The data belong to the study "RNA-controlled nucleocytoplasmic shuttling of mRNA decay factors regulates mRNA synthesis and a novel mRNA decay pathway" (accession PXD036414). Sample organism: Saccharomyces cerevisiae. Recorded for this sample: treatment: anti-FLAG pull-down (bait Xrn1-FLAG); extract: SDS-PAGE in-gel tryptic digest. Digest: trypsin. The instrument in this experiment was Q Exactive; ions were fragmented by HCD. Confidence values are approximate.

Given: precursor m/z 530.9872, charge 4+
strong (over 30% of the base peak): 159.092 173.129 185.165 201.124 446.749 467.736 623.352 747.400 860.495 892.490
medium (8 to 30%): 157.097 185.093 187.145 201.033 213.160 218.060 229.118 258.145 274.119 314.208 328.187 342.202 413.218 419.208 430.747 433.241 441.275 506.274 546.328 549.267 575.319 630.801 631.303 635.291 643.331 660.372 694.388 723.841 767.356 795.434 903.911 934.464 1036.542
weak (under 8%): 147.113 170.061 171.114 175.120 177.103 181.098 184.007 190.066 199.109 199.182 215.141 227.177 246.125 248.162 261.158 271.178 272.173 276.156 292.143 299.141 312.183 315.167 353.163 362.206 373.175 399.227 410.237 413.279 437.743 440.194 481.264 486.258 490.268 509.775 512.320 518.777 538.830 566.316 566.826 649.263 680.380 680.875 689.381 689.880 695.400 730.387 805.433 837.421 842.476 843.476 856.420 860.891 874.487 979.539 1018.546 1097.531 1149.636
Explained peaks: y1 +R at 175.12; y2 +P at 272.17; y4 +YA at 506.27; y5 +H at 643.33; y6 +H[+57.0215] at 837.42; y6++ at 419.21; y7 +P at 934.46; y7++ at 467.74; y8 +Y at 1097.53; y8++ at 549.27; y9++ +Y at 630.80; y10++ +W at 723.84; y11++ +S at 767.36; y13++ +SW at 903.91; y14+++ +P at 635.29; b2 +GC[+57.0215] at 218.06; a2 at 190.07; immonium W at 159.09; y9++ isotope at 631.30
Ranked matches:
  GC[+57.0215]PSWSWYYPH[+57.0215]HYAPR 90%
Modified residues: carbamidomethylation on C2 and carbamidomethylation on H11
Chemical formula: C100H125N27O24S
Error: +4.0 ppm
Share of listed intensity explained: 21%
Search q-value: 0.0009
Protein match: 5'-3' exoribonuclease 1 (XRN1, P22147)
Location: 551-566
Taxon: Saccharomyces cerevisiae
Residues whose order the peaks leave open: G1-C2, S4-W5, Y13-A14